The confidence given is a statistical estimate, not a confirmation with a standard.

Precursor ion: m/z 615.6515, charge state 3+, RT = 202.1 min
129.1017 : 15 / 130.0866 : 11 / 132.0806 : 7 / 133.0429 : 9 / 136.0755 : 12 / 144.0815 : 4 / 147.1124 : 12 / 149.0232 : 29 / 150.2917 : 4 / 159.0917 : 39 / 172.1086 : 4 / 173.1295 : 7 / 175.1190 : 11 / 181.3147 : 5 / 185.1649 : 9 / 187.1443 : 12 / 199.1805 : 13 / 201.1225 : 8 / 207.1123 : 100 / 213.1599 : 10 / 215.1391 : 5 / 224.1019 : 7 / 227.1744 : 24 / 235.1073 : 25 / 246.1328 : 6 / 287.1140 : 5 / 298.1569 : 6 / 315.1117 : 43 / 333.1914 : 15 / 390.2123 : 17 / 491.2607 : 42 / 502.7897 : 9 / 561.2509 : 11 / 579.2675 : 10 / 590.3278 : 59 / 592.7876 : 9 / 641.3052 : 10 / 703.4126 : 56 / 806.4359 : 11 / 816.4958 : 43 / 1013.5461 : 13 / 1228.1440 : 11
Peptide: SFFSPGC(+57.02)FVIIVTGWK
Est. probability: 0.99
Precursor error: -0.2 ppm
Intensity explained: 76%
Taxon: Schistosoma mansoni
Precursor neutral mass: 1843.933 Da
Stretches of unproven order: S1-F2, F3-V9
Identified fragments:
207.1123 → a2
590.3278 → y5
703.4126 → y6
315.1117 → int. PGC(+57.02)
816.4958 → y7
491.2607 → y4
159.0917 → Imm-W
235.1073 → b2
227.1744 → int. II
390.2123 → y3
333.1914 → y2
129.1017 → y1-H2O
199.1805 → int. II-CO
147.1124 → y1
130.0866 → y1-NH3
561.2509 → int. PGC(+57.02)FV
213.1599 → int. VI
133.0429 → Imm-C(cam)
185.1649 → int. VI-CO
201.1225 → int. VT
173.1295 → int. VT-CO
246.1328 → y4^2+

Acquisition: The biological source of the sample is Schistosoma mansoni. The sample: material: male posterior third (back end); time: adult, 45 days after mouse infection; sex: male. The proteins underwent trypsin digestion.